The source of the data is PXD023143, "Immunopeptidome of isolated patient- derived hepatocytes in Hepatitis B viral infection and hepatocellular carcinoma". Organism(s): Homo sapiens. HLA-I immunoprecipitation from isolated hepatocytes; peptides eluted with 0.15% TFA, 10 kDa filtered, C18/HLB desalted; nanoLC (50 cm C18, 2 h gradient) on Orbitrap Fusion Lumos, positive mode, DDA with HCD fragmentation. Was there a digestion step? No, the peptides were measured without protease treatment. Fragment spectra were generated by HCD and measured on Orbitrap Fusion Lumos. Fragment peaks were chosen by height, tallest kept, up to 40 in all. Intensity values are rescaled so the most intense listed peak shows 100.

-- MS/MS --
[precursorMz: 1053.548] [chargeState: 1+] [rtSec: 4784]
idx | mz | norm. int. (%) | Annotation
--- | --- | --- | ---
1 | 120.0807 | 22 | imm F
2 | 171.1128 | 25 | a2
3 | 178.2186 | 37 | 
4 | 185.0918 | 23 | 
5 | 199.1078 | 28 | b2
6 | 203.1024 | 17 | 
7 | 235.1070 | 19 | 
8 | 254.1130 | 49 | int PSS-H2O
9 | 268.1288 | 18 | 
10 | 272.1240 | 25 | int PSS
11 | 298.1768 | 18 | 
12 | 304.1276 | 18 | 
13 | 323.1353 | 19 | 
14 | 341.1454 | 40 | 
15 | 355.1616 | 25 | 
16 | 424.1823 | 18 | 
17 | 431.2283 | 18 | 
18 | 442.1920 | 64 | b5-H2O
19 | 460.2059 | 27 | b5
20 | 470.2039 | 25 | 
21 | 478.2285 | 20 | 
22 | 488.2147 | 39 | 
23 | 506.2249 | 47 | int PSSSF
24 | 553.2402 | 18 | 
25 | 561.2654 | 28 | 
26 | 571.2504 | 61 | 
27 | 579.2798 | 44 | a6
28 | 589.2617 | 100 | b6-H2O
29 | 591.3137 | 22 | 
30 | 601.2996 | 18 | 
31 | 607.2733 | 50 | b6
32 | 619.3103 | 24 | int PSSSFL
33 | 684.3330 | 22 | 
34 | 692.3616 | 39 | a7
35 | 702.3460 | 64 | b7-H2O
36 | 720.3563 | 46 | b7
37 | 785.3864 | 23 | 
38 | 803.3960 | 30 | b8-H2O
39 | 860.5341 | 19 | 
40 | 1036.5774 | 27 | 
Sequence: TPSSSFLTTL (prob. 90%)
Modified residues: none
Intensity explained: 53%
Backbone bonds with an ion: 4 of 9
Protein: Gamma-interferon-inducible protein 16 (IFI16, Q16666)